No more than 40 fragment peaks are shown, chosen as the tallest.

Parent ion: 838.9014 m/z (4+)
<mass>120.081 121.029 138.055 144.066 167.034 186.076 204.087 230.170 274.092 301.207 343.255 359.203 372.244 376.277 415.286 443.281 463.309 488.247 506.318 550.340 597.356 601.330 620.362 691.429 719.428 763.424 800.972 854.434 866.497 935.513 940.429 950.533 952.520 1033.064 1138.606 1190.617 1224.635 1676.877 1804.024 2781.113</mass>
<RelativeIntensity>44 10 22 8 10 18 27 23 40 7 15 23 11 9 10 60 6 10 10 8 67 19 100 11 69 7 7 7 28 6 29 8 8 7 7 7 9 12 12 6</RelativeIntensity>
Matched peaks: 359.20 (y3 +PSR), 488.25 (y4 +E), 601.33 (y5 +L), 952.52 (y8 +ITH), 1224.64 (y11 +NSA), 343.26 (b1 +(tmt)-L), 506.32 (b2 +Y), 620.36 (b3 +N), 719.43 (b4 +V), 866.50 (b5 +F), 1138.61 (b8 +SGQ), 935.51 (b6-18), 691.43 (a4), 120.08 (imm F), 230.17 (intact tag)
Top hit: (tmt)-LYNVFSGQEEASYNC(cam)HNSAITHLEPSR
P(correct): 90%
Modifications: a TMT 6/10/11-plex tag on the N-terminus and carbamidomethylation on C15
Molecular formula: C142[13C]4H219N40[15N]O48S
Monoisotopic mass: 3351.5781 Da
Mass error: -0.5 ppm
Intensity explained: 48%
Bond coverage: 11 of 26
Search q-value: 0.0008
From protein: DDB1- and CUL4-associated factor 1 (DCAF1, Q9Y4B6)
Location: 1119-1145
Organism: Homo sapiens
Order not fixed by the main ion series: S6-Q8, E9-H16, N17-A19, I20-H22, P25-R27

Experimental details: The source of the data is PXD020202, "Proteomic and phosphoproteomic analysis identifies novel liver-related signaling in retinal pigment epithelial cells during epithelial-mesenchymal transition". The specimen is from Homo sapiens. The study examines early signaling and protein abundance changes during epithelial-mesenchymal transition of human induced pluripotent stem cell-derived retinal pigment epithelium monolayers. EMT was induced by enzymatic dissociation or by co-treatment with TGF-beta and TNF-alpha, and the proteome and phosphoproteome were measured at 1 hour and 12 hours. Ten samples were multiplexed with TMT 10-plex. Conditions of this sample: strain: hiPSC-derived retinal pigment epithelium (from IMR-90 fibroblast iPSCs); material: cells. Enzyme: trypsin. These spectra were measured on Q Exactive. These are deconvoluted peaks, so an ion of higher charge, the precursor included, can appear at its 1+ m/z.